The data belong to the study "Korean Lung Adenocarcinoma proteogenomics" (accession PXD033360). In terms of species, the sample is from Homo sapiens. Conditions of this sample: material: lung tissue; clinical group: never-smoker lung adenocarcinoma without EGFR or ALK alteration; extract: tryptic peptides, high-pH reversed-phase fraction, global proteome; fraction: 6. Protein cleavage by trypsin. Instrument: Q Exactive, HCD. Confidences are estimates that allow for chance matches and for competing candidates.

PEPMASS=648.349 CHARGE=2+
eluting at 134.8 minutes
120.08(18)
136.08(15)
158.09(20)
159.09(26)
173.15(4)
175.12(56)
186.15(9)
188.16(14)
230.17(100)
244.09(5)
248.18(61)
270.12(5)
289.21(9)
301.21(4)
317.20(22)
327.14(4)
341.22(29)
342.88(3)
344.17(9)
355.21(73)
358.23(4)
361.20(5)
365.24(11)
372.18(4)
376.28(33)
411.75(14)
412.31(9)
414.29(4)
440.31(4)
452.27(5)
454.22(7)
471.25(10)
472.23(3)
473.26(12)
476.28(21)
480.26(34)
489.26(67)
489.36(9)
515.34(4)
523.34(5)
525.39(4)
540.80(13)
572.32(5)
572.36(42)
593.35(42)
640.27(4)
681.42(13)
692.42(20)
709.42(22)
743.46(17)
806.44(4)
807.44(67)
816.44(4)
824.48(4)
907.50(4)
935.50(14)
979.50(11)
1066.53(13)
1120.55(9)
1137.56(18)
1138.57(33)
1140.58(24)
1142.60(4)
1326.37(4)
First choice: [+229.1629]-SYLVDQWR
Match confidence: high
Not ruled out: nothing close
PTMs: a TMT 6/10/11-plex tag on the N-terminus; Chemical formula: C57[13C]4H91N14[15N]O16; Share of listed intensity explained: 48%; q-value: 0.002; Organism: Homo sapiens; Precursor neutral mass: 1294.683 Da; Cleavage: one end was not made by the enzyme; Order taken from the database: none
Peak labels:
| m/z | ion |
|---|---|
| 136.08 | Imm-Y |
| 158.09 | y1-NH3 |
| 159.09 | Imm-W |
| 175.12 | y1 |
| 230.17 | whole tag |
| 289.21 | a1 |
| 317.20 | b1 |
| 344.17 | y2-NH3 |
| 361.20 | y2 |
| 452.27 | a2 |
| 471.25 | y3-H2O |
| 472.23 | y3-NH3 |
| 480.26 | b2 |
| 489.26 | y3 |
| 593.35 | b3 |
| 692.42 | b4 |
| 807.44 | b5 |
| 816.44 | y6 |
| 907.50 | a6 |
| 935.50 | b6 |
| 979.50 | y7 |